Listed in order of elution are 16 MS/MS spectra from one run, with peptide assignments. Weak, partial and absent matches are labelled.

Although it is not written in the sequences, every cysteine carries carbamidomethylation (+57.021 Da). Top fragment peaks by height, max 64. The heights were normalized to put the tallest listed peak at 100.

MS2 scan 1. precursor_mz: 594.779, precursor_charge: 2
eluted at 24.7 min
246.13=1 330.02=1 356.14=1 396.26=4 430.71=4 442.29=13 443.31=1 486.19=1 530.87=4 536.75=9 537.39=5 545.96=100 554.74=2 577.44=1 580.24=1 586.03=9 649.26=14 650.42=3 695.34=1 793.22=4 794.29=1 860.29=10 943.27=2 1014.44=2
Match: (pyro)-QQRPSS(ph)PVAR
Match probability: 0.98
Close rivals: none
Assignments: 246.13: y2, 442.29: y4, 793.22: y7, 396.26: b3, 580.24: b5, 1014.44: b9, 695.34: y7-H3PO4, 649.26: b6-H3PO4, 545.96: precursor-H3PO4 2+, 586.03: precursor-H2O 2+, 443.31: y4 M+1, 650.42: b6-H3PO4 M+1, 794.29: y7 M+1

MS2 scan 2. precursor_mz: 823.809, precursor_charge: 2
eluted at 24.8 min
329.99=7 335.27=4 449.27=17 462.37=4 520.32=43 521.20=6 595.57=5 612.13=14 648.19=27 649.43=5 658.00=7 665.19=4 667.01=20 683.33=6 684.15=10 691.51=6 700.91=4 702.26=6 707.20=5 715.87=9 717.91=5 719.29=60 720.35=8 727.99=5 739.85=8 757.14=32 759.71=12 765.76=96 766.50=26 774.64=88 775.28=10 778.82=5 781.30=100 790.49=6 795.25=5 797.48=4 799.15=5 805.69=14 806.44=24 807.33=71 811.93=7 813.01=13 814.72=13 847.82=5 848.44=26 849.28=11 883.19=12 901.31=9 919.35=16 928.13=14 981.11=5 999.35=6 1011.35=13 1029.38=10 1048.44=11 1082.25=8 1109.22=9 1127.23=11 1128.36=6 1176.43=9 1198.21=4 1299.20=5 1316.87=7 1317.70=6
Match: TDSS(ph)QEAEAQANCR
Match probability: 0.60
Close rivals: TDS(ph)SQEAEAQANCR [0.35]
Positional isomers that this scan does not fully resolve.
Assignments under the best match: 335.27: y2, 449.27: y3, 520.32: y4, 648.19: y5, 719.29: y6, 848.44: y7, 919.35: y8, 1048.44: y9, 1176.43: y10, 715.87: y12 2+, 727.99: b6, 799.15: b7, 928.13: b8, 999.35: b9, 1127.23: b10, 1198.21: b11, 702.26: y6-NH3, 667.01: y12-H3PO4 2+, 781.30: b7-H2O, 901.31: b9-H3PO4, 1029.38: b10-H3PO4, 1109.22: b10-H2O, 774.64: precursor-H3PO4 2+, 814.72: precursor-H2O 2+, 521.20: y4 M+1, 720.35: y6 M+1, 849.28: y7 M+1, 1128.36: b10 M+1

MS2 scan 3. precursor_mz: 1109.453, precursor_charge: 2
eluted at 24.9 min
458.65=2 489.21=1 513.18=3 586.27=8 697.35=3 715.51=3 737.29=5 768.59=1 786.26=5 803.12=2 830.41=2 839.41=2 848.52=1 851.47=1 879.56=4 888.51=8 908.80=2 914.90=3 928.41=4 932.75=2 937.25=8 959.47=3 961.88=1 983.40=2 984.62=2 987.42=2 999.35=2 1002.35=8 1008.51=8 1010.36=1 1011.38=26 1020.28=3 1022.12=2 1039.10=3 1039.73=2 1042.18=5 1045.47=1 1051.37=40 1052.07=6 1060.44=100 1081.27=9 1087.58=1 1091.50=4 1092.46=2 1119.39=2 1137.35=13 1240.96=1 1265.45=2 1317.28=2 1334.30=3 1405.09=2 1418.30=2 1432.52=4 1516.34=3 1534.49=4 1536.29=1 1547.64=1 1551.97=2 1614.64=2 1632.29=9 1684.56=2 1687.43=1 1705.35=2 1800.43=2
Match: SDAAPAASDS(ph)KPSS(ph)AEPAPSSK
Match probability: 0.35
Close rivals: SDAAPAASDS(ph)KPS(ph)SAEPAPSSK [0.30]; SDAAPAAS(ph)DSKPSS(ph)AEPAPSSK [0.20]; SDAAPAAS(ph)DSKPS(ph)SAEPAPSSK [0.10]
Positional isomers that this scan does not fully resolve.
Assignments under the best match: 489.21: y5, 586.27: y6, 715.51: y7, 1137.35: y11, 937.25: y18 2+, 1008.51: y20 2+, 513.18: b6, 1081.27: b11, 1632.29: b16, 697.35: y7-H2O, 888.51: y18-H3PO4 2+, 928.41: y18-H2O 2+, 959.47: y20-H3PO4 2+, 983.40: b11-H3PO4, 1534.49: b16-H3PO4, 1614.64: b16-H2O, 1060.44: precursor-H3PO4 2+

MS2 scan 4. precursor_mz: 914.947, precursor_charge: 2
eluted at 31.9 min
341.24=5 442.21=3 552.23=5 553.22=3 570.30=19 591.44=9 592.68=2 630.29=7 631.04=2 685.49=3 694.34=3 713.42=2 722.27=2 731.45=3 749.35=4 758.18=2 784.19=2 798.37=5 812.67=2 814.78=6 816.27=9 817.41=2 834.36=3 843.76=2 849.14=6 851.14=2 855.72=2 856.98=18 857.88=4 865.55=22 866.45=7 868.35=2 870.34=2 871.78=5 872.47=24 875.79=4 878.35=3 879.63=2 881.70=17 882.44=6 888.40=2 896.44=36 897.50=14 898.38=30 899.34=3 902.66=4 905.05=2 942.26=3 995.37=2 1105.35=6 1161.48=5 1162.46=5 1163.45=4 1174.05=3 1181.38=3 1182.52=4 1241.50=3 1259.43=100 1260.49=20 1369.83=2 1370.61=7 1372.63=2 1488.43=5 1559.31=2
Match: VTIQQPGPSSTS(ph)PQPPK
Match probability: 0.85
Close rivals: VTIQQPGPSST(ph)SPQPPK [0.15]
Positional isomers that this scan does not fully resolve.
Assignments under the best match: 341.24: y3, 834.36: y7, 1105.35: y10, 1259.43: y12, 630.29: y12 2+, 694.34: y13 2+, 758.18: y14 2+, 814.78: y15 2+, 865.55: y16 2+, 442.21: b4, 570.30: b5, 995.37: b10, 1488.43: b14, 1161.48: y12-H3PO4, 1241.50: y12-H2O, 1370.61: y13-NH3, 552.23: b5-H2O, 816.27: y7-H2O or y16-H3PO4 2+, 1260.49: y12 M+1

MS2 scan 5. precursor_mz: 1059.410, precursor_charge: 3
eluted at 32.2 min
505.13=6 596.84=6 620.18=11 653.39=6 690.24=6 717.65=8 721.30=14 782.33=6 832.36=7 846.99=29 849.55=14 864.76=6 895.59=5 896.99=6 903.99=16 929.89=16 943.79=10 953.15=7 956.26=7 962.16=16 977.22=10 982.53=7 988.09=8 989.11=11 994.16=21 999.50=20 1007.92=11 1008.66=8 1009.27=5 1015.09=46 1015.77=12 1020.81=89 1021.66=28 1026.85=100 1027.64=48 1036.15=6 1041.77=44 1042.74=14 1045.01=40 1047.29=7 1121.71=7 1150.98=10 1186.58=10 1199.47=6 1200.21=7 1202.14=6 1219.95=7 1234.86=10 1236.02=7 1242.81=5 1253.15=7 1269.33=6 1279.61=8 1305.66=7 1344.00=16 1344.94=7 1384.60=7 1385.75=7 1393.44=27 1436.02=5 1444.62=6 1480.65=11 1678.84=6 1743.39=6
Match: EYVSNDAT(ph)QS(ph)DDEEKLQSQQTDTDGGR
Match probability: 0.65
Close rivals: EYVS(ph)NDATQS(ph)DDEEKLQSQQTDTDGGR [0.20]
Positional isomers that this scan does not fully resolve.
Assignments under the best match: 505.13: y5, 620.18: y6, 721.30: y7, 849.55: y8, 977.22: y9, 596.84: y11 2+, 1305.66: y12, 653.39: y12 2+, 717.65: y13 2+, 903.99: y16 2+, 1045.01: y18 2+, 1199.47: y20 2+, 1234.86: y21 2+, 1743.39: b14, 1444.62: b24 2+, 832.36: y8-NH3, 1344.00: y24-H3PO4 2+, 690.24: b6-H2O, 943.79: b16-H3PO4 2+, 1007.92: b17-H3PO4 2+, 1393.44: y24 2+ or y25-H3PO4 2+, 1026.85: precursor-H3PO4 3+

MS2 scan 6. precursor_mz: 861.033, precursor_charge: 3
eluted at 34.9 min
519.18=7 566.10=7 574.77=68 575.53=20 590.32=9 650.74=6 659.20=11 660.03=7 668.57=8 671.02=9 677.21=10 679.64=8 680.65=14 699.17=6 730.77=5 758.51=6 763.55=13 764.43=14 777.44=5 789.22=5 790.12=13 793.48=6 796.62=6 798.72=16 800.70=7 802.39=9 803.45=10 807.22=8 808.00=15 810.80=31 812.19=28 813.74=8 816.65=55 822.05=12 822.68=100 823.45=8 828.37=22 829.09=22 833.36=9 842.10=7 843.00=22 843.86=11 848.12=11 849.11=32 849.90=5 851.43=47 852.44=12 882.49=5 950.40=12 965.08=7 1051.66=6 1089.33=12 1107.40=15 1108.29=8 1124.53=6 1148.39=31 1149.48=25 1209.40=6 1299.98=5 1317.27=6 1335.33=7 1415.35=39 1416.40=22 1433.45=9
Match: EQGT(ph)ESRSST(ph)PLPTVSSSAENTR
Match probability: 0.25
Close rivals: EQGT(ph)ESRSS(ph)TPLPTVSSSAENTR [0.15]; EQGTES(ph)RSST(ph)PLPTVSSSAENTR [0.10]; EQGT(ph)ESRS(ph)STPLPTVSSSAENTR [0.05]
Positional isomers that this scan does not fully resolve.
Assignments under the best match: 519.18: y4, 590.32: y5, 677.21: y6, 764.43: y7, 851.43: y8, 950.40: y9, 1051.66: y10, 1148.39: y11, 574.77: y11 2+, 813.74: y15 2+, 1433.45: b12, 816.65: b14 2+, 833.36: y8-H2O, 671.02: y13-H2O 2+, 668.57: b12-H3PO4 2+, 828.37: precursor-H3PO4 3+, 852.44: y8 M+1, 1149.48: y11 M+1

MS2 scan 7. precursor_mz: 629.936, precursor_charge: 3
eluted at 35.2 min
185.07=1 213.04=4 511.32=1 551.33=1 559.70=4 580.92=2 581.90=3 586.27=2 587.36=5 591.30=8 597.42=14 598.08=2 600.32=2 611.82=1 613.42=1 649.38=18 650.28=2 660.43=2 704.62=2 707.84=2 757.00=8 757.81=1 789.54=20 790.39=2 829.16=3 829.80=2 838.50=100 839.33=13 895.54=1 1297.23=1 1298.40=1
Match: VIYSQPS(ph)TRS(ph)EGEFK
Match probability: 0.50
Close rivals: VIYSQPST(ph)RS(ph)EGEFK [0.20]; VIYSQPS(ph)T(ph)RSEGEFK [0.20]
Positional isomers that this scan does not fully resolve.
Assignments under the best match: 649.38: y10 2+, 757.00: y12 2+, 838.50: y13 2+, 213.04: b2, 600.32: y10-H3PO4 2+, 789.54: y13-H3PO4 2+ or b13-NH3 2+, 597.42: precursor-H3PO4 3+

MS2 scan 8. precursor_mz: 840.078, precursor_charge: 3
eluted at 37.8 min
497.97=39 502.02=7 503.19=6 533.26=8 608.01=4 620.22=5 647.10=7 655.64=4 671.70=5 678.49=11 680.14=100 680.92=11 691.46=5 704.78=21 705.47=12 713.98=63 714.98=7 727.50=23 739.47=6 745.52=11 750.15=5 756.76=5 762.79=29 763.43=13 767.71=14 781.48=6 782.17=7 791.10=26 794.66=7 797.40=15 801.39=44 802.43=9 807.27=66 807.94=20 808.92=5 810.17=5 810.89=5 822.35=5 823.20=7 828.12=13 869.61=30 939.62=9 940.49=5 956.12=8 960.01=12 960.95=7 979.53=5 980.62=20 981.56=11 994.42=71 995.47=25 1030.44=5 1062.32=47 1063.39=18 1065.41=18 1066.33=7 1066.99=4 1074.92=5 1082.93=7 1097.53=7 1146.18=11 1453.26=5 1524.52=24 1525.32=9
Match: LSAVS(ph)SRPTT(ph)PPVAPPQAVSGPNK
Match probability: 0.30
Close rivals: LS(ph)AVSSRPTT(ph)PPVAPPQAVSGPNK [0.25]; LSAVSS(ph)RPTT(ph)PPVAPPQAVSGPNK [0.05]
Positional isomers that this scan does not fully resolve.
Assignments under the best match: 502.02: y5, 994.42: y10, 497.97: y10 2+, 1065.41: y11, 533.26: y11 2+, 680.14: y14 2+, 869.61: y17 2+, 979.53: b9, 727.50: b13 2+, 1524.52: b14, 1062.32: b10-H3PO4, 678.49: b13-H3PO4 2+, 713.98: b14-H3PO4 2+, 810.89: b16-H3PO4 2+, 762.79: b14 2+ or b15-H3PO4 2+, 807.27: precursor-H3PO4 3+, 995.47: y10 M+1, 1063.39: b10-H3PO4 M+1, 1066.33: y11 M+1, 1525.32: b14 M+1

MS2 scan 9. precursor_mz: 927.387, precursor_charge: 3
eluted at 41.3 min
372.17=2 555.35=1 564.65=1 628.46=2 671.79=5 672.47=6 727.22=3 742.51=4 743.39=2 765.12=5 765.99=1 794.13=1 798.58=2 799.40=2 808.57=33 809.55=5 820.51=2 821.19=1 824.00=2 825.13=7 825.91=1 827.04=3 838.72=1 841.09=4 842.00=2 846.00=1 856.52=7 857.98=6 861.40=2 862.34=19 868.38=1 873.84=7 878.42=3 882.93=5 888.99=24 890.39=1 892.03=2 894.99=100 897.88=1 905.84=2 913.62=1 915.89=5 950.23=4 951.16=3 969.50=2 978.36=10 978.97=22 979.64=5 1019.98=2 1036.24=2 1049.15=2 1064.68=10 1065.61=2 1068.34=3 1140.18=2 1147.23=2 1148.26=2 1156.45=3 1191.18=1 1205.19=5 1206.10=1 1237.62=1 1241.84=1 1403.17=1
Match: M(ox)GS(ph)GGS(ph)GDGPSVSWSQQTRPAAAVTGR
Match probability: 0.98
Close rivals: none
Assignments: 742.51: y8, 671.79: y13 2+, 765.12: y14 2+, 808.57: y15 2+, 857.98: y16 2+, 950.23: y18 2+, 978.36: y19 2+, 1036.24: y20 2+, 1064.68: y21 2+, 1205.19: y24 2+, 825.13: b8, 1068.34: b20 2+, 727.22: b8-H3PO4, 894.99: precursor-H3PO4 3+, 743.39: y8 M+1

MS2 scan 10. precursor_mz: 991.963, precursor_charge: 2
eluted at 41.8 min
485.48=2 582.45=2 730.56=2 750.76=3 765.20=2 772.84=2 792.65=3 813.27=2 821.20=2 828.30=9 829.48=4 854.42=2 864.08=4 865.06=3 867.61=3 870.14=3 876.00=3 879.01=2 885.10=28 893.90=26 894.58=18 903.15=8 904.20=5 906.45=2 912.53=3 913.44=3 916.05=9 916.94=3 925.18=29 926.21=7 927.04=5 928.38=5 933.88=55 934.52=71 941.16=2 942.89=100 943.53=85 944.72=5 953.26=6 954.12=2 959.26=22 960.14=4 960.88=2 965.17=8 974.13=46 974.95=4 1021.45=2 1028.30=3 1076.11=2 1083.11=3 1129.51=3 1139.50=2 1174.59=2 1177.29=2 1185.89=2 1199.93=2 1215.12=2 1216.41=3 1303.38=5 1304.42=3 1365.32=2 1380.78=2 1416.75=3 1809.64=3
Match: TGS(ph)LQLSSTSIGTSS(ph)LKR
Match probability: 0.40
Close rivals: TGS(ph)LQLSSTSIGTS(ph)SLKR [0.25]; T(ph)GSLQLSSTSIGTSS(ph)LKR [0.10]; TGS(ph)LQLSSTSIGT(ph)SSLKR [0.10]
Positional isomers that this scan does not fully resolve.
Assignments under the best match: 828.30: y7, 1129.51: y10, 1216.41: y11, 1416.75: y13, 854.42: b8, 485.48: y4-H3PO4, 730.56: y7-H3PO4, 864.08: y16-H3PO4 2+, 582.45: b6-H3PO4, 942.89: precursor-H3PO4 2+

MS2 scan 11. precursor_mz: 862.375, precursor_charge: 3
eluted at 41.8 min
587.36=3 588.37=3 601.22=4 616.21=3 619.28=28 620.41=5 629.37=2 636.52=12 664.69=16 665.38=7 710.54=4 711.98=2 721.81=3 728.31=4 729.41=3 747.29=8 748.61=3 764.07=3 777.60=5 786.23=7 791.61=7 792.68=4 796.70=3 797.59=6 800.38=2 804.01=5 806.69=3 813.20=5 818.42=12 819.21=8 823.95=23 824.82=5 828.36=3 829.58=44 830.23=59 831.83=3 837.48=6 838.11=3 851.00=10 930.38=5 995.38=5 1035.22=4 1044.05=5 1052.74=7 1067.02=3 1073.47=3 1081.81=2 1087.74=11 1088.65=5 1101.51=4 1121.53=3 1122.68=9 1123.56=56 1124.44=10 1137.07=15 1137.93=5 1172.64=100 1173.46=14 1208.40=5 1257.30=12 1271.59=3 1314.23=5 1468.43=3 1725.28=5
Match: LQAADEEEELEGPPS(ph)YKPPT(ph)PK
Match probability: 0.85
Close rivals: LQAADEEEELEGPPSY(ph)KPPT(ph)PK [0.15]
Positional isomers that this scan does not fully resolve.
Assignments under the best match: 619.28: y5, 747.29: y6, 1271.59: y10, 636.52: y10 2+, 664.69: y11 2+, 1044.05: y17 2+, 1101.51: y18 2+, 1137.07: y19 2+, 1172.64: y20 2+, 1257.30: b11, 629.37: b11 2+, 601.22: y5-H2O, 587.36: y10-H3PO4 2+, 930.38: y16-H3PO4 2+, 1087.74: y19-H3PO4 2+, 1123.56: y20-H3PO4 2+, 1122.68: b20-H3PO4 2+, 829.58: precursor-H3PO4 3+, 620.41: y5 M+1

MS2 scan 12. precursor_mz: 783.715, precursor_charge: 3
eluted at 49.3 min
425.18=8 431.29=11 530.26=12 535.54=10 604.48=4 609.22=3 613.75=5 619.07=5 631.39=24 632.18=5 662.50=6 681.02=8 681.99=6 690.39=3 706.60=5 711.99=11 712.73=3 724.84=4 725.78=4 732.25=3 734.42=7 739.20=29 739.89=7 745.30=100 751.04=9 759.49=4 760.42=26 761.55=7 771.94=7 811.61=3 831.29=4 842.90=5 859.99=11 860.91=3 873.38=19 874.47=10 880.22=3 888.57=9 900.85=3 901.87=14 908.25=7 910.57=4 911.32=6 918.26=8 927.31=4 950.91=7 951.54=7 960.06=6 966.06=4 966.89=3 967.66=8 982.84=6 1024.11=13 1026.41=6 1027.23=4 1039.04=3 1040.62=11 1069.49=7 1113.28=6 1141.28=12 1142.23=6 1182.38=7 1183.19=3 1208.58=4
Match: VGLFSS(ph)QKVSS(ph)PVLETVQQR
Match probability: 0.65
Close rivals: VGLFS(ph)SQKVSS(ph)PVLETVQQR [0.20]; VGLFSS(ph)QKVS(ph)SPVLETVQQR [0.05]; VGLFSSQKVS(ph)S(ph)PVLETVQQR [0.05]
Positional isomers that this scan does not fully resolve.
Assignments under the best match: 431.29: y3, 530.26: y4, 631.39: y5, 760.42: y6, 873.38: y7, 535.54: y9 2+, 662.50: y11 2+, 711.99: y12 2+, 1040.62: y17 2+, 739.20: b13 2+, 859.99: b15 2+, 960.06: b17 2+, 1024.11: b18 2+, 1039.04: b19-H3PO4 2+, 901.87: b16-H2O 2+ or b16-NH3 2+, 761.55: y6 M+1, 874.47: y7 M+1

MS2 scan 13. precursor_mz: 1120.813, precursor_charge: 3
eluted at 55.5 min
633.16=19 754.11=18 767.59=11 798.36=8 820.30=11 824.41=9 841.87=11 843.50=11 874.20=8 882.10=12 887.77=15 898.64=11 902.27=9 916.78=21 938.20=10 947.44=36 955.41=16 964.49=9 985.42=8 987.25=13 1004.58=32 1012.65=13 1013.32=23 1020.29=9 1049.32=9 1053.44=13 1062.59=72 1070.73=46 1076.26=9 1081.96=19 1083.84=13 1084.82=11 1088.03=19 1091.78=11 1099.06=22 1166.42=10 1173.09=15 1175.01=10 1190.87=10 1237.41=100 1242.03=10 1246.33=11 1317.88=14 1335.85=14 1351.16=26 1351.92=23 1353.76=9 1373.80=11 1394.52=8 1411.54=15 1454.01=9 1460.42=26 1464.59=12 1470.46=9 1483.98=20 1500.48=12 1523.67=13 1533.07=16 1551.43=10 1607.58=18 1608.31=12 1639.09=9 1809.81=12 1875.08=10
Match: LHSLS(ph)ISSDTTADS(ph)FSSLNPEEQEALYMK
Match probability: 0.10
Close rivals: LHSLSIS(ph)SDTTADS(ph)FSSLNPEEQEALYMK [0.10]; LHS(ph)LSISSDTTADS(ph)FSSLNPEEQEALYMK [0.10]; LHSLSISS(ph)DTTADS(ph)FSSLNPEEQEALYMK [0.05]
Positional isomers that this scan does not fully resolve.
Assignments under the best match: 754.11: y6, 882.10: y7, 1237.41: y10, 1464.59: y12, 1551.43: y13, 1020.29: b9, 1062.59: b19 2+, 1460.42: b26 2+, 1607.58: b28 2+, 985.42: y17-H3PO4 2+, 633.16: b6-H3PO4, 1013.32: b19-H3PO4 2+, 1053.44: b19-H2O 2+, 1166.42: b21-H2O 2+, 1190.87: b22-H3PO4 2+, 1411.54: b26-H3PO4 2+, 1533.07: b27-H2O 2+, 1088.03: precursor-H3PO4 3+

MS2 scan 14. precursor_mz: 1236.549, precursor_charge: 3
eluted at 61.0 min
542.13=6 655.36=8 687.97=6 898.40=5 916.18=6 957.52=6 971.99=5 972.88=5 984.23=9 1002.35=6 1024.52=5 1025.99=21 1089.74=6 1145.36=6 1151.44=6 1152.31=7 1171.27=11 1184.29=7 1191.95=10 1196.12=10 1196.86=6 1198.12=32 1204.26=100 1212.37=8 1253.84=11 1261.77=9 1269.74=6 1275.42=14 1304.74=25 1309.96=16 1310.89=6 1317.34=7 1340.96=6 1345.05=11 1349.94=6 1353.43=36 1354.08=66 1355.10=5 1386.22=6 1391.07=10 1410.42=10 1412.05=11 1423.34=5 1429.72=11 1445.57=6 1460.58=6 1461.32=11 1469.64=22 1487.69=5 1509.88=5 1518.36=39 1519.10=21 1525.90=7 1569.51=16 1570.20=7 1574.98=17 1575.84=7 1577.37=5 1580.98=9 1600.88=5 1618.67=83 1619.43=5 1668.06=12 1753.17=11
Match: SASQVSLDTLSLDSMVLEEQAES(ph)DGSDS(ph)HVLLGK
Match probability: 0.20
Close rivals: SASQVSLDTLSLDS(ph)MVLEEQAESDGSDS(ph)HVLLGK [0.15]; SASQVSLDTLSLDSMVLEEQAES(ph)DGS(ph)DSHVLLGK [0.15]; SASQVSLDTLSLDSMVLEEQAESDGS(ph)DS(ph)HVLLGK [0.15]
Positional isomers that this scan does not fully resolve.
Assignments under the best match: 687.97: y12 2+, 1196.12: y21 2+, 1253.84: y22 2+, 1309.96: y23 2+, 1353.43: y24 2+, 1410.42: y25 2+, 1460.58: y26 2+, 1518.36: y27 2+, 1574.98: y28 2+, 1618.67: y29 2+, 1668.06: y30 2+, 1002.35: b10, 1089.74: b11, 1753.17: b32 2+, 971.99: y17-H2O 2+, 1304.74: y24-H3PO4 2+, 1412.05: y26-H3PO4 2+, 1469.64: y27-H3PO4 2+, 1525.90: y28-H3PO4 2+, 1569.51: y29-H3PO4 2+, 655.36: b7-H2O, 1580.98: b29-H2O 2+, 1345.05: y24-NH3 2+ or y24-H2O 2+, 1204.26: precursor-H3PO4 3+

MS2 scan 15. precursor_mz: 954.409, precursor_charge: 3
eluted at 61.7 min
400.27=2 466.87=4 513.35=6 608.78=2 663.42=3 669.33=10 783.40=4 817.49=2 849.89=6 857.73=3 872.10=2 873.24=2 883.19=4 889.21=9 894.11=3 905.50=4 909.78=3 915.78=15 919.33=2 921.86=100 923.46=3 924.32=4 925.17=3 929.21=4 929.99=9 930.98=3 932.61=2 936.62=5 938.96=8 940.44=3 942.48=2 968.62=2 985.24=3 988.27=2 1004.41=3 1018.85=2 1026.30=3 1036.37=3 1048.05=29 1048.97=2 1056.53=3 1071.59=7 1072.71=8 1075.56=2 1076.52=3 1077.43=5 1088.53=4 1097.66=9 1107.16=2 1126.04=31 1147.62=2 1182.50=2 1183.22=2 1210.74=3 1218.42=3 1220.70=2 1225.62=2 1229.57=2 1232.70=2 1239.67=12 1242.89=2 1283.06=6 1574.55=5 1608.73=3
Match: S(ph)ESGGLGVSMVEYVLSSS(ph)PGDSCLRK
Match probability: 0.35
Close rivals: S(ph)ESGGLGVSMVEY(ph)VLSSSPGDSCLRK [0.30]; S(ph)ESGGLGVSMVEYVLSS(ph)SPGDSCLRK [0.10]; SES(ph)GGLGVSMVEYVLSSS(ph)PGDSCLRK [0.10]
Positional isomers that this scan does not fully resolve.
Assignments under the best match: 663.42: y5, 932.61: y8, 466.87: y8 2+, 889.21: y15 2+, 938.96: y16 2+, 1004.41: y17 2+, 1048.05: y18 2+, 1097.66: y19 2+, 1126.04: y20 2+, 1182.50: y21 2+, 1239.67: y23 2+, 1283.06: y24 2+, 985.24: b10, 1088.53: y10-H3PO4, 929.99: y16-H2O 2+, 400.27: b5-H3PO4, 513.35: b6-H3PO4, 669.33: b8-H3PO4, 921.86: precursor-H3PO4 3+

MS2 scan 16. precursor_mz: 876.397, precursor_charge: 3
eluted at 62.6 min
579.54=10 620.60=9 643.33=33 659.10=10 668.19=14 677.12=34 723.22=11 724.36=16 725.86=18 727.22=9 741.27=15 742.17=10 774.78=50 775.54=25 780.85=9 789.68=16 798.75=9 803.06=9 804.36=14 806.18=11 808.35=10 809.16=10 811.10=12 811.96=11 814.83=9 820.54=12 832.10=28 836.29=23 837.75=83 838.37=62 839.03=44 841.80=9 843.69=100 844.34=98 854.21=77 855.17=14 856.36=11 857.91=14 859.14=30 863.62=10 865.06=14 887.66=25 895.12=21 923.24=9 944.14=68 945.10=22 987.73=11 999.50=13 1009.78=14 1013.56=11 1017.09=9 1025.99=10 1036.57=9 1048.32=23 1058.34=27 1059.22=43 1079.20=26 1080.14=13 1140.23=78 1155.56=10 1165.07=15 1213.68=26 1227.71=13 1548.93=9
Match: NSFYTQLPKPPS(ph)TYS(ph)LSSFFR
Match probability: 0.30
Close rivals: NSFYTQLPKPPS(ph)T(ph)YSLSSFFR [0.20]; NSFYTQLPKPPST(ph)YS(ph)LSSFFR [0.15]; NSFYTQLPKPPS(ph)TY(ph)SLSSFFR [0.05]
Positional isomers that this scan does not fully resolve.
Assignments under the best match: 643.33: y5, 923.24: y7, 774.78: y12 2+, 839.03: y13 2+, 1058.34: y17 2+, 1140.23: y18 2+, 1213.68: y19 2+, 741.27: b6, 854.21: b7, 1036.57: b17 2+, 789.68: y13-H3PO4 2+, 723.22: b6-H2O, 836.29: b7-H2O, 725.86: y12-H3PO4 2+ or y11 2+, 887.66: y14 2+ or b15-H3PO4 2+, 944.14: y15 2+ or b16-H3PO4 2+, 843.69: precursor-H3PO4 3+, 855.17: b7 M+1

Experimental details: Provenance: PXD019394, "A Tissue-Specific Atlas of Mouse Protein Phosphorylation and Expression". Derived from Mus musculus. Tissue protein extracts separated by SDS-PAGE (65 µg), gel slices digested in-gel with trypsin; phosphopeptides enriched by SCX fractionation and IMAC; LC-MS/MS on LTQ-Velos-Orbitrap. Sample details: run type: fraction series; material: testis; extract: phosphopeptides, SCX-IMAC enrichment; fraction: 4. Digestion protease: trypsin. Fragmented by CID. MS2 resolution: low (0.5 m/z tolerance).